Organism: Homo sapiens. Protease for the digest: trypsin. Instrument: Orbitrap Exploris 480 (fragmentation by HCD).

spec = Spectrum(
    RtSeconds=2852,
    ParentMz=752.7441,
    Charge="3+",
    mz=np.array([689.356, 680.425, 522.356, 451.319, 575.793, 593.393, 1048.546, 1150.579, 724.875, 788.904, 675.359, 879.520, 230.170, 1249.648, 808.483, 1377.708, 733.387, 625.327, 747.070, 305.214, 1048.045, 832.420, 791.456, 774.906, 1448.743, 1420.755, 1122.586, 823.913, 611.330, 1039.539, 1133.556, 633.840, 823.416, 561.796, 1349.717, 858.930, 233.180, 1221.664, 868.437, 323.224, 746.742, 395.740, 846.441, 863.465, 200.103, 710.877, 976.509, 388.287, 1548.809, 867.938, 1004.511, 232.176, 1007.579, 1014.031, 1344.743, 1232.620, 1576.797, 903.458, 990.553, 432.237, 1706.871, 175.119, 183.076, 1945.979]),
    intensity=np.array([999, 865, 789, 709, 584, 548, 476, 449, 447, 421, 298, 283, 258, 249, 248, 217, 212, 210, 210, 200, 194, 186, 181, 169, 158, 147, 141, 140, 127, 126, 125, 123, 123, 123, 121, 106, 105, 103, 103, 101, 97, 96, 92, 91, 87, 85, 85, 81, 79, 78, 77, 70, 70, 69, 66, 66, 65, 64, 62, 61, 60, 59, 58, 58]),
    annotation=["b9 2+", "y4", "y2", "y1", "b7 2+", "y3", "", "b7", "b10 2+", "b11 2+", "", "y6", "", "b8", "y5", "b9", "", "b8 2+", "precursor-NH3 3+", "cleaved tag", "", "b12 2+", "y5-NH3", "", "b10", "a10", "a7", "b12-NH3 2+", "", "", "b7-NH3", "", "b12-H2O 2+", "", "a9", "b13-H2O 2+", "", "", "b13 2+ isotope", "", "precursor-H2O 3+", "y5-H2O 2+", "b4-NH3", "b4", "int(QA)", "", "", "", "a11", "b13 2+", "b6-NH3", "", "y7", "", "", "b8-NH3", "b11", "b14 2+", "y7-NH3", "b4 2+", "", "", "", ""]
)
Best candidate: (+304.21)-SRWETGEVQAQSAAK(+304.21)
How sure: confident
Could also be: none close
Modified residues: a TMTpro tag on the N-terminus and a TMTpro tag on K15; Calculated mass: 2255.2155 Da; Mass error: -2.2 ppm; Intensity explained: 76%; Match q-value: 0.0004; Measured neutral mass: 2255.210 Da